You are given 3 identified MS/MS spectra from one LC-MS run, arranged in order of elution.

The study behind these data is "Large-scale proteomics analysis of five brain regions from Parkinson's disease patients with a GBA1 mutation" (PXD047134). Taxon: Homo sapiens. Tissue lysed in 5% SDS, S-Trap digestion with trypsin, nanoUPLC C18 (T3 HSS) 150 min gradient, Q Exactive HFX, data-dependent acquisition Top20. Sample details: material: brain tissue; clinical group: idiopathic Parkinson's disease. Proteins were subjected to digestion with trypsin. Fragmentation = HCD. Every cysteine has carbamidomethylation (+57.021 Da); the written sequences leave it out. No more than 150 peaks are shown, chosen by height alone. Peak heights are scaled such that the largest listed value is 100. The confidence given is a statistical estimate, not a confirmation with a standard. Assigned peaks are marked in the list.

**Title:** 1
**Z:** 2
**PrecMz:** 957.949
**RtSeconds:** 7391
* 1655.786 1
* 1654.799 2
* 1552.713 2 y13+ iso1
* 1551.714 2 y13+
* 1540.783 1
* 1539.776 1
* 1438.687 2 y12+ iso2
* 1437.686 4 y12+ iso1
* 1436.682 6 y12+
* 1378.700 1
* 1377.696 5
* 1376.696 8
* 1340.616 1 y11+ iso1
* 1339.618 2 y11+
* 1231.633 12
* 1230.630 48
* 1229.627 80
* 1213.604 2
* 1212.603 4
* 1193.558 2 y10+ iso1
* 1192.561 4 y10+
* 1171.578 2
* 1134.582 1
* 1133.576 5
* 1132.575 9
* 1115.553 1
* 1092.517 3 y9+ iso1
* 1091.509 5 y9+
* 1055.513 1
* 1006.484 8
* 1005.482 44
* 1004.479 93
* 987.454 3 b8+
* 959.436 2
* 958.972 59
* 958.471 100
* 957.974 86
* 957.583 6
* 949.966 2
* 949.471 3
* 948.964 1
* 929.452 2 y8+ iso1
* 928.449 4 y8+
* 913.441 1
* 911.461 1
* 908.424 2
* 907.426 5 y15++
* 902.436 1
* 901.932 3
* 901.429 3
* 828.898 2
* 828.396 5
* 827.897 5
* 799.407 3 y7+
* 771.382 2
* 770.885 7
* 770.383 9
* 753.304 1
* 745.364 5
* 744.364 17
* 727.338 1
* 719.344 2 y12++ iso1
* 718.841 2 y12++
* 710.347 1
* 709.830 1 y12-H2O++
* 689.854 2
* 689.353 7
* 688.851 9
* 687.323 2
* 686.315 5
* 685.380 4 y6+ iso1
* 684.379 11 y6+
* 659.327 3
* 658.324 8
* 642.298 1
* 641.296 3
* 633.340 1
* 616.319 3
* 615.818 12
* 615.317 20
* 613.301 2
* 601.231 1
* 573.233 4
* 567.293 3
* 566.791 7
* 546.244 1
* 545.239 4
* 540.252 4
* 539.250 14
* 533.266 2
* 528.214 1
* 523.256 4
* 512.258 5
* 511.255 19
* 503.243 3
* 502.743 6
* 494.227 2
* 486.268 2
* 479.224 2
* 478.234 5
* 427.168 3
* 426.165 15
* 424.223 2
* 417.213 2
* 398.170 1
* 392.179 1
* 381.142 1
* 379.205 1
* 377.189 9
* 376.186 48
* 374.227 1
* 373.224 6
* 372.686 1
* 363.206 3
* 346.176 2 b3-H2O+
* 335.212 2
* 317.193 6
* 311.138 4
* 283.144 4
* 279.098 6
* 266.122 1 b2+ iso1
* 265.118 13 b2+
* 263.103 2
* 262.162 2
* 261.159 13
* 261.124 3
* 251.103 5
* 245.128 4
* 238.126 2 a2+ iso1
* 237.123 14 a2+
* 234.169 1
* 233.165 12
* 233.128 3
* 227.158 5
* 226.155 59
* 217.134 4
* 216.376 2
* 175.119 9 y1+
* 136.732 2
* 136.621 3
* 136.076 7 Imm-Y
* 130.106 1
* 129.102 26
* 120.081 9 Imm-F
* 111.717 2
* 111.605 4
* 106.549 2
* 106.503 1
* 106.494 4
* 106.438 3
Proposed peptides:
#1 TYVDPFTYEDPNQAVR (strong, 90%)
Likely co-fragmented peptide: LFDYFPKPYPNSEAAR, charge 2, m/z 957.97; its peaks: b2+ 261.159, y3+ 317.193, b3+ 376.186, y5+ 533.266, b4+ 539.250, b5+ 686.315, y7+ 744.364, b7+ 911.461, y9+ 1004.479, y10+ 1132.575, b9+ 1171.578, y11+ 1229.627, y12+ 1376.696

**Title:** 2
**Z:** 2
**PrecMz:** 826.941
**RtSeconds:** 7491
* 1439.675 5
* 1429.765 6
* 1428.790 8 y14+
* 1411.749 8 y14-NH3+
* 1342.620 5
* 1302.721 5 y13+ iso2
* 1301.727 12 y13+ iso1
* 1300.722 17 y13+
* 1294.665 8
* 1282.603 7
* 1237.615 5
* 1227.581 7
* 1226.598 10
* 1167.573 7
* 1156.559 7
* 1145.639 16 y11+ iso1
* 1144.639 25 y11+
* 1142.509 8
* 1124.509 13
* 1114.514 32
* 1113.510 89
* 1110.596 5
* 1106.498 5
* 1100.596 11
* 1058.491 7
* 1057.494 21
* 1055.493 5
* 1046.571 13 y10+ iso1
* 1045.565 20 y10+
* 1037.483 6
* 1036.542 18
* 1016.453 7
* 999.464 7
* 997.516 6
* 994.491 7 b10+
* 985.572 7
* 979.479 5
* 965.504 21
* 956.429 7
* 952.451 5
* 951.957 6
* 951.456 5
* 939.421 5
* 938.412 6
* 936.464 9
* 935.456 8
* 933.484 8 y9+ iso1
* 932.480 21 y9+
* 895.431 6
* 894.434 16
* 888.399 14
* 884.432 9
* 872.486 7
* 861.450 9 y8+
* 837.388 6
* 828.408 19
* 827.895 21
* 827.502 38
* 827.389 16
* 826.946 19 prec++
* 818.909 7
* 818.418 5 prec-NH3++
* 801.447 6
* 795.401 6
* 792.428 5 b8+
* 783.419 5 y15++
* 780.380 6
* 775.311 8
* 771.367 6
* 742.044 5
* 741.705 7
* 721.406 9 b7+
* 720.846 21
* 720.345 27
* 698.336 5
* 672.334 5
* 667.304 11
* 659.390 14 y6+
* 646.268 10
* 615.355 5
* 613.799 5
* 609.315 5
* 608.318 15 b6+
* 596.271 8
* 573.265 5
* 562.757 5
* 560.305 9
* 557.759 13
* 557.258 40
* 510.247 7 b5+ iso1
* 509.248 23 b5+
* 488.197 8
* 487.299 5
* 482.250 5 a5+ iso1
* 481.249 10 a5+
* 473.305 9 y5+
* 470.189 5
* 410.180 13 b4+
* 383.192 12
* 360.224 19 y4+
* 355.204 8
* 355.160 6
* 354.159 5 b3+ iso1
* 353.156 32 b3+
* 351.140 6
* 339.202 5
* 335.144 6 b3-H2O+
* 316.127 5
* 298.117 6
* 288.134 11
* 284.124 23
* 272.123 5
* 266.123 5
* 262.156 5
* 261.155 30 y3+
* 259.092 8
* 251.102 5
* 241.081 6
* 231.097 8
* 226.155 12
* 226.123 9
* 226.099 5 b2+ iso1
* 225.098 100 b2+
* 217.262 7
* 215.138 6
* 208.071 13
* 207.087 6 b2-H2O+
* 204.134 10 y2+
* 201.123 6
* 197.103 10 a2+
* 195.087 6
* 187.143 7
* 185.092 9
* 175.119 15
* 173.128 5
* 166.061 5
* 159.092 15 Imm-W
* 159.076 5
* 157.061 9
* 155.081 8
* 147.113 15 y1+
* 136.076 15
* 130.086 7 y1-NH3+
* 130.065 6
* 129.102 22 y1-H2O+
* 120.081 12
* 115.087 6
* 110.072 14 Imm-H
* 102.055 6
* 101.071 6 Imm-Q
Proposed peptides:
#1 SHQGVVIASDWLVGGK (very strong, 99%)
Likely co-fragmented peptide: LTPGEVYNLATCSTK, charge 2, m/z 827.41; its peaks: b2+ 215.138, y5+ 596.271, y6+ 667.304, y8+ 894.434, y9+ 1057.494, y10+ 1156.559, y13+ 1439.675

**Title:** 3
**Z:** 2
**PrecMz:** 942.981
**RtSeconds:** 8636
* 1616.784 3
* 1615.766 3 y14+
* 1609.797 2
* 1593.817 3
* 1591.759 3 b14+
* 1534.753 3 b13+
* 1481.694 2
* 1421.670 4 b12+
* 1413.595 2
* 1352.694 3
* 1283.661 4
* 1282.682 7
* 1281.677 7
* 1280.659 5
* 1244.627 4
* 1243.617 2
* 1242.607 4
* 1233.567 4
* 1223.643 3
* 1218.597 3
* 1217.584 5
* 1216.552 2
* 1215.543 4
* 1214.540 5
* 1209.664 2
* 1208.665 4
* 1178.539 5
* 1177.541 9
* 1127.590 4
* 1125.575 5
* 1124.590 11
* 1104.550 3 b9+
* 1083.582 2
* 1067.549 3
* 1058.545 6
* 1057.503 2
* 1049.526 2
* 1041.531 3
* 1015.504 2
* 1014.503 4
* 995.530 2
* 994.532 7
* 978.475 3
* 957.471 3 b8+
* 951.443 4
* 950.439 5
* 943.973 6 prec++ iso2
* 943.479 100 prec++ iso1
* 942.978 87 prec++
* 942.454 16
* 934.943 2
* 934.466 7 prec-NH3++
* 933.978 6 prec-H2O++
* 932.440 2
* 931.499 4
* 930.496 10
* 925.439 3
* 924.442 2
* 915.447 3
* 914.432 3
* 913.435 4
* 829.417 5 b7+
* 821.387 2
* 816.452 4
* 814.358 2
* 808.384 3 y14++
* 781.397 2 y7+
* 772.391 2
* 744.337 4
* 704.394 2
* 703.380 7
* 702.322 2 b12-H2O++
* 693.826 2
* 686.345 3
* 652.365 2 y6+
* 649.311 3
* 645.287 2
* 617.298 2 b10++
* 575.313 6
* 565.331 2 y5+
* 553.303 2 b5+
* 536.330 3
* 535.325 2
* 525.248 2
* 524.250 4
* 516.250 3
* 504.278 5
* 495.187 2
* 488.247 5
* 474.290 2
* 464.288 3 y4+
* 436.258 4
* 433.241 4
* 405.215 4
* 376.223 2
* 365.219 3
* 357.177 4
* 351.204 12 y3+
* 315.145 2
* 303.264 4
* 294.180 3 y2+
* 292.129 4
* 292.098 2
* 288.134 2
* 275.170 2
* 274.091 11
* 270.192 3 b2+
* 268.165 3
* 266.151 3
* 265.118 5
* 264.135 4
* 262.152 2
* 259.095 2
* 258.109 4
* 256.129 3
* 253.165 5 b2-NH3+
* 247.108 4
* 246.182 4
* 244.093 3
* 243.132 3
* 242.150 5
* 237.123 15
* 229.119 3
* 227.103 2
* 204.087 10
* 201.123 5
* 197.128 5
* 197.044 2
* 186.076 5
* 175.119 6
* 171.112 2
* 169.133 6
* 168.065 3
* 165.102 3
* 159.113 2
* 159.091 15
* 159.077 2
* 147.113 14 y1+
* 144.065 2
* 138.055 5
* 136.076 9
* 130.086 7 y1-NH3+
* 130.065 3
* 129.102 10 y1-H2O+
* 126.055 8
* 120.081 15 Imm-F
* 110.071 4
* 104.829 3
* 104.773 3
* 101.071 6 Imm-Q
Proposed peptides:
#1 IRPGEFEQFESTIGFK (very strong, 99%)
Likely co-fragmented peptide: TYPEWHVATEPVATWQNIQAAGTQK, charge 3, m/z 942.80; its peaks: b2+ 265.118, y2+ 275.170, y4+ 433.241, y5+ 504.278, y6+ 575.313, y8+ 816.452, y9+ 930.496, b10+ 1214.540